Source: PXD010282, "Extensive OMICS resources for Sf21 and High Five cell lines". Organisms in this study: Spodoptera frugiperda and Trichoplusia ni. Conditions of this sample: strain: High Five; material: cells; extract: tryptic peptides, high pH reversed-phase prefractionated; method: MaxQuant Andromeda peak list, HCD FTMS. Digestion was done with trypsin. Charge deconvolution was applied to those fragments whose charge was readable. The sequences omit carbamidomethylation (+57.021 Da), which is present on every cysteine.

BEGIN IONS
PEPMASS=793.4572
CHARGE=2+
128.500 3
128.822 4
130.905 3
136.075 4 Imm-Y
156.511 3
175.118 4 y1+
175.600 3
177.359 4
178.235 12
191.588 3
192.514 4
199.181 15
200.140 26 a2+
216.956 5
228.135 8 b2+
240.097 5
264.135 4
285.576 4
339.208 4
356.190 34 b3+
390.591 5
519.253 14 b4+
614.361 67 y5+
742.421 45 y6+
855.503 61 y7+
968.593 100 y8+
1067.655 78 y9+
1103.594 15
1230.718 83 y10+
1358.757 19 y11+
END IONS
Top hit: NLQYVLLQPLQTR
P(correct): 0.99
Formula: C72H120N20O20
Precursor mass error: +0.7 ppm
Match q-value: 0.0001
Protein match: Clavesin-1-like (LOC113502815, A0A7E5WI09)
Taxon: Trichoplusia ni
Precursor neutral mass: 1584.900 Da